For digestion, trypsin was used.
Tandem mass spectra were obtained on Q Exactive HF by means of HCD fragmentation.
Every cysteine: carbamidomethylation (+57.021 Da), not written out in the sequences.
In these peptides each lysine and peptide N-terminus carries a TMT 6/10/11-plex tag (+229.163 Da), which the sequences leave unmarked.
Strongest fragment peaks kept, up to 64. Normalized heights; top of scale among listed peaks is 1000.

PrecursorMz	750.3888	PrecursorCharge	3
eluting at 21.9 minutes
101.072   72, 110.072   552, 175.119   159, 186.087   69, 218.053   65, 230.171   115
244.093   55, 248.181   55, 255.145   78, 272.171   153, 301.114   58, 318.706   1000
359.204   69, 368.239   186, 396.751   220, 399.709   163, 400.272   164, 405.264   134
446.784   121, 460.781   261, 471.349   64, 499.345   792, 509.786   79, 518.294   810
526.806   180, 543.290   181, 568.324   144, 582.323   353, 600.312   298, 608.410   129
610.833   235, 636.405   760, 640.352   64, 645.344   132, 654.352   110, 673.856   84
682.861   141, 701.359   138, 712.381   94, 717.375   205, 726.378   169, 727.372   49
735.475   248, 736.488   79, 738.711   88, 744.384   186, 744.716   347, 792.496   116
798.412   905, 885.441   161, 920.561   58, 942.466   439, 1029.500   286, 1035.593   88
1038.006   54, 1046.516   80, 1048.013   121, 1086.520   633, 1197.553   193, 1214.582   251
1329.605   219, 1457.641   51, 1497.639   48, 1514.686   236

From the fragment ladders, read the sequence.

Precursor neutral mass is 2248.145 Da (m/z 750.3888, charge state 3+).

y ladder as read from the C-terminus, with water plus a proton (19.018) as the base:
y1 175.119: +156.101 = R
y2 272.171: +97.052 = P
y3 359.204: +87.033 = S
y5 543.290: +184.086 = maybe P + S; order not shown
y6 600.312: +57.022 = G
y7 701.359: +101.047 = T
y8 798.412: +97.053 = P
y9 885.441: +87.029 = S
y10 942.466: +57.025 = G
y11 1029.500: +87.034 = S
y12 1086.520: +57.020 = G
y13 1214.582: +128.062 = Q
y14 1329.605: +115.023 = D
y16 1514.686: +185.081 = maybe A + N, or G + Q; order not shown
Delta mass, final y ion to intact peptide (MH+): 734.47 = a stretch that the mass alone does not identify

Reading from the N-terminal end, the b series starts at a proton (1.007):
b2 400.272: +399.265 = maybe A + V, or G + L/I, after taking off the terminal +229.16; order not shown
b3 499.345: +99.073 = V
b4 636.405: +137.060 = H
b5 735.475: +99.070 = V
b6 792.496: +57.021 = G
b7 920.561: +128.065 = Q

The steps fix [399.265]VHVGQDQGSGSPTG[184.086]SPR, where a mass stands for residues that they leave open.

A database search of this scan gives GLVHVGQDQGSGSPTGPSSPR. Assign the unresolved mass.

399.265 = (tmt)-GL (calculated 399.268)
184.086 = PS (calculated 184.085)
Peptide mass: 2248.140 Da (calculated).

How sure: confident
What each peak is: immonium Q (101.072); immonium H (110.072); y1 (175.119); int. GQ (186.087); intact tag (230.171); int. QD (244.093); y2-NH3 (255.145); y2 (272.171); int. GQD (301.114); b4++ (318.706); y3 (359.204); b5++ (368.239); b6++ (396.751); y8++ (399.709); b2 (400.272); b7++ (460.781); a3 (471.349); b3 (499.345); b8-NH3++ (509.786); b8++ (518.294); y5 (543.290); b9++ (582.323); y6 (600.312); a4 (608.410); b10++ (610.833); b4 (636.405); b11-H2O++ (645.344); b11++ (654.352); b12-H2O++ (673.856); b12++ (682.861); y7 (701.359); b13-H2O++ (717.375); b13++ (726.378); b5 (735.475); p-H2O+++ (744.384); p-NH3+++ (744.716); b6 (792.496); y8 (798.412); y9 (885.441); b7 (920.561); y10 (942.466); y11 (1029.500); y12 (1086.520); y13-NH3 (1197.553); y13 (1214.582); y14 (1329.605); y16 (1514.686)